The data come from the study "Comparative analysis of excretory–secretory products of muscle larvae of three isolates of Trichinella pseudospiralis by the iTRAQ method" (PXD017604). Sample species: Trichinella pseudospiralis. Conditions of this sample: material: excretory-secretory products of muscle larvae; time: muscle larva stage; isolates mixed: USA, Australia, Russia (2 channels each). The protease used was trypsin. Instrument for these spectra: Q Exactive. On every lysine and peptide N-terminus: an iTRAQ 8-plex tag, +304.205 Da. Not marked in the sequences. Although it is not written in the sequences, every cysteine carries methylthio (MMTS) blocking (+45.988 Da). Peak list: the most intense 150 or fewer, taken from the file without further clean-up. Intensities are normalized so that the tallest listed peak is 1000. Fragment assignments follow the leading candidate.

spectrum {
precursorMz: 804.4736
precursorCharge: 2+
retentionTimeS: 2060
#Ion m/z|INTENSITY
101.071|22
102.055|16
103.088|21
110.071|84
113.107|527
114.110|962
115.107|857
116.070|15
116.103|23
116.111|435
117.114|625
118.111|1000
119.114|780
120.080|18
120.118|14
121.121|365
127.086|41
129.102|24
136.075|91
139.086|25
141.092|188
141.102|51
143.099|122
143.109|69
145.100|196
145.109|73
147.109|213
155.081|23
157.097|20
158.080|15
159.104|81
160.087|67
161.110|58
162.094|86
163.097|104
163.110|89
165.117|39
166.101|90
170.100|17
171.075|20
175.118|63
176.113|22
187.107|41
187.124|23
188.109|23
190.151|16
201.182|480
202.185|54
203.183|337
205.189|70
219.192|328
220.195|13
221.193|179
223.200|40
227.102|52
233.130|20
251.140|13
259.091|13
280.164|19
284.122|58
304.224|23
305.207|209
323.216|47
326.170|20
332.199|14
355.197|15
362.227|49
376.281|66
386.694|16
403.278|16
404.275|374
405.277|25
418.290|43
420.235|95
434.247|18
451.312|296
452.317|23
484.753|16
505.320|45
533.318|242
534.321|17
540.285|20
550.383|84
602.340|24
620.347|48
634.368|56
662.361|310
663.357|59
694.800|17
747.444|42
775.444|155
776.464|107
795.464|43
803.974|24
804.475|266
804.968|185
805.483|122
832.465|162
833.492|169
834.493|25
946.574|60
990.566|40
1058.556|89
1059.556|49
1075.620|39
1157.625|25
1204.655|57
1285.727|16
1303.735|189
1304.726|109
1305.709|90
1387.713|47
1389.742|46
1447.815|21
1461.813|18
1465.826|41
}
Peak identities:
m/z 451.312: y1 +K
m/z 550.383: y2 +V
m/z 776.464: y4 +PE
m/z 833.492: y5 +G
m/z 946.574: y6 +L
m/z 1075.620: y7 +E
m/z 1204.655: y8 +E
m/z 404.275: b1 +V
m/z 533.318: b2 +E
m/z 662.361: b3 +E
m/z 775.444: b4 +L
m/z 832.465: b5 +G
m/z 1058.556: b7 +PE
m/z 1157.625: b8 +V
m/z 376.281: a1
m/z 505.320: a2
m/z 634.368: a3
m/z 747.444: a4
m/z 795.464: parent-H2O(2+)
m/z 284.122: internal GPE
m/z 326.170: internal PEV
m/z 102.055: imm. E
m/z 305.207: tag ion
m/z 113.107: reporter
m/z 114.110: reporter
m/z 115.107: reporter
m/z 116.103: reporter
m/z 116.111: reporter
m/z 117.114: reporter
m/z 118.111: reporter
m/z 119.114: reporter
m/z 120.118: reporter
m/z 121.121: reporter
m/z 405.277: b1 M+1
m/z 452.317: y1 M+1
m/z 534.321: b2 M+1
m/z 834.493: y5 M+1
m/z 1059.556: b7 M+1
Likeliest peptide: VEELGPEVK
Assignment confidence: confident, 99%
PTMs: only the fixed ones
Calculated mass: 1606.9391 Da
Precursor mass error: -4.0 ppm
Bond coverage: 7 of 8
Measured neutral mass: 1606.933 Da
Residues the ladder does not order: P6-E7